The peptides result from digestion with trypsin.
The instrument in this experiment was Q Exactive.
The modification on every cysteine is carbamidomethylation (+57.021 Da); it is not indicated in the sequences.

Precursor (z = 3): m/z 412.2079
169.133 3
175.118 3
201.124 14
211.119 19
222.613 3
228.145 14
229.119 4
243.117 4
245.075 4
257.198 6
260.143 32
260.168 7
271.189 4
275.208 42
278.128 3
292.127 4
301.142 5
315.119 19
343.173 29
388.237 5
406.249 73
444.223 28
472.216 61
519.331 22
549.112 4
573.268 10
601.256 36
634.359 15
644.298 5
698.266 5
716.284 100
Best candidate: MATPAEDLMKK - moderate
Fragment matches: int(DL-CO) at 201.124 | int(DL) at 229.119 | int(ED) at 245.075 | y2-H2O at 257.198 | int(MK) at 260.143 | y4^2 at 260.168 | y2 at 275.208 | y3-H2O at 388.237 | y3 at 406.249 | a5 at 444.223 | b5 at 472.216 | y4 at 519.331 | a6 at 573.268 | b6 at 601.256 | y5 at 634.359 | b7 at 716.284